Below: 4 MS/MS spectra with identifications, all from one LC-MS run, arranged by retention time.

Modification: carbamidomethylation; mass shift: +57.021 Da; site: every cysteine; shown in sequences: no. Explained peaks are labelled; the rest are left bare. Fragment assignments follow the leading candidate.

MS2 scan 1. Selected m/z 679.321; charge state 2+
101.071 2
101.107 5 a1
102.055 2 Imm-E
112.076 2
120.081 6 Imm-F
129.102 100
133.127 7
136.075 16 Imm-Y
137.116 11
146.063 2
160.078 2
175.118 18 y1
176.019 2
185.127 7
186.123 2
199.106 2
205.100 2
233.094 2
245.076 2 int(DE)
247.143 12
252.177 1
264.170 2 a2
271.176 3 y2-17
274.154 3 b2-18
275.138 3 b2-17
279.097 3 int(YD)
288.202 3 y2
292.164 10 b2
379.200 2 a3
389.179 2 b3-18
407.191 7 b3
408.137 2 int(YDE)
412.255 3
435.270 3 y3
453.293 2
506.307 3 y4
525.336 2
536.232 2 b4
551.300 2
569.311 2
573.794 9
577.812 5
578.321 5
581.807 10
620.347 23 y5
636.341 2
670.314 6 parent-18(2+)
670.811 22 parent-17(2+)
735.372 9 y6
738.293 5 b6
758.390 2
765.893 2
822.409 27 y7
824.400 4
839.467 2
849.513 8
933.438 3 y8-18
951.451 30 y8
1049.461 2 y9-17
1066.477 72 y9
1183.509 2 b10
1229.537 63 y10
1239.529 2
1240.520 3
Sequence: KYDESDNAFIR
Reliability: very high, 99%
Alternatives: none close
PTMs: none
Theoretical neutral mass: 1356.6310 Da
Taxon: Homo sapiens
Observed mass: 1356.627 Da

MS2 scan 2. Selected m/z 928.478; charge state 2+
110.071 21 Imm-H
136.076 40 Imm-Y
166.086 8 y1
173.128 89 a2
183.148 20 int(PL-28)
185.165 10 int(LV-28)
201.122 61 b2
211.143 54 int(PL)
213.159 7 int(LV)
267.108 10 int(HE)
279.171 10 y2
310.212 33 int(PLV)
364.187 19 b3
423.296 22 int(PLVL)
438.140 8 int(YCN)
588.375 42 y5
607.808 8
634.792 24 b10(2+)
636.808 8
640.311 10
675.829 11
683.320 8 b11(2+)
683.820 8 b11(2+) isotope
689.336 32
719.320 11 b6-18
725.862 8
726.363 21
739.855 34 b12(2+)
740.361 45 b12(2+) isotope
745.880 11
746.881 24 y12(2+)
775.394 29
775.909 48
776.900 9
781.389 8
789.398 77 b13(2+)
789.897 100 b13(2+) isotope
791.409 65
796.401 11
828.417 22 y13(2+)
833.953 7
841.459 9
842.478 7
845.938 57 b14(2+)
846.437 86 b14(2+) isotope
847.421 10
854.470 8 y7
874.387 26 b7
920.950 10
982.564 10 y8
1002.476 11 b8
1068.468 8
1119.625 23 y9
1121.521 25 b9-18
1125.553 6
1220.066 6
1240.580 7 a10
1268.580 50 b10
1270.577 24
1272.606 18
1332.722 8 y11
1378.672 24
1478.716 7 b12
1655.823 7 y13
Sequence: TVYCNVHKHEPLVLF
Reliability: very high, 99%
Alternatives: none close
PTMs: only the fixed ones
Theoretical neutral mass: 1854.9451 Da
Taxon: Homo sapiens
Observed mass: 1854.941 Da

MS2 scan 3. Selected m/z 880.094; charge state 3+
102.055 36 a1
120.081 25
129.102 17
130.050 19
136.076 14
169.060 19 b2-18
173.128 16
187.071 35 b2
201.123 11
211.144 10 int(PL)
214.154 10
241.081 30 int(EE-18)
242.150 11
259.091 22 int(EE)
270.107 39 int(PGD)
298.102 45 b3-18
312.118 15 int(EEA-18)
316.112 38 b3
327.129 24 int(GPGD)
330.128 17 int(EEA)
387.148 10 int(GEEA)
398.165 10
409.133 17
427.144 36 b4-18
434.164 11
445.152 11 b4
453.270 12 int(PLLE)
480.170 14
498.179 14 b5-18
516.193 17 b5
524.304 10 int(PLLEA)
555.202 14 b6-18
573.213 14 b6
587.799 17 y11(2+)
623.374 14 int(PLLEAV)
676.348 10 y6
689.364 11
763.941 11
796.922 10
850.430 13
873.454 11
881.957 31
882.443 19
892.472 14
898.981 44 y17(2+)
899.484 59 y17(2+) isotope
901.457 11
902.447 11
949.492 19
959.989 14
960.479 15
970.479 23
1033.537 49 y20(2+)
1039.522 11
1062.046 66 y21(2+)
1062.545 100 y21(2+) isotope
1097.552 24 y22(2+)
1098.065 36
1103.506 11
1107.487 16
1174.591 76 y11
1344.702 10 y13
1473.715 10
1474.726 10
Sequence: EGEEAGPGDPLLEAVPKTGDEKDVSV
Reliability: high, 90%
Alternatives: none close
PTMs: none
Theoretical neutral mass: 2637.2657 Da
Taxon: Homo sapiens
Observed mass: 2637.260 Da

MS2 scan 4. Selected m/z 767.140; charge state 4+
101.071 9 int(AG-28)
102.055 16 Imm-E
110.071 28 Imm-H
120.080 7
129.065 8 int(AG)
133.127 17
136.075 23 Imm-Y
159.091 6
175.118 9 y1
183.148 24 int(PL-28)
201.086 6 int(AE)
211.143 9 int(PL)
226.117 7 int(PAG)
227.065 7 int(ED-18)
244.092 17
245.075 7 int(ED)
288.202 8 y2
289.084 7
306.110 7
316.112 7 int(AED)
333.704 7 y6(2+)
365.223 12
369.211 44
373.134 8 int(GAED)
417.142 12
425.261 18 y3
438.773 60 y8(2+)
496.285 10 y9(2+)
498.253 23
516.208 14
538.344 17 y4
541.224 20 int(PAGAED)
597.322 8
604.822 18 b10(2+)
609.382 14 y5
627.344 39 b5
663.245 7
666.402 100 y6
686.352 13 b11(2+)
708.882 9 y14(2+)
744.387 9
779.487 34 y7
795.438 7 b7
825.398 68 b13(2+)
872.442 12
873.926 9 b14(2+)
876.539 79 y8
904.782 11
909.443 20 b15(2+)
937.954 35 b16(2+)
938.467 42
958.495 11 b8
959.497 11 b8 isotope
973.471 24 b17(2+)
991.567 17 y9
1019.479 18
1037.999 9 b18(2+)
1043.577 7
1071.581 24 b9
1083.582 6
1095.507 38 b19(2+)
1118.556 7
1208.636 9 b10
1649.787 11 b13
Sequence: ILREDPAYLHYYDPAGAEDPLGAIHLR
Reliability: very high, 99%
Alternatives: none close
PTMs: none
Theoretical neutral mass: 3064.5407 Da
Taxon: Homo sapiens
Observed mass: 3064.531 Da

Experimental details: Species sampled: Homo sapiens. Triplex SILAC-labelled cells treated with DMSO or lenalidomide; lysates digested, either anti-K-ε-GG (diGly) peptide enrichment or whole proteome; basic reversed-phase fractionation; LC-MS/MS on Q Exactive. Fragmentation by HCD.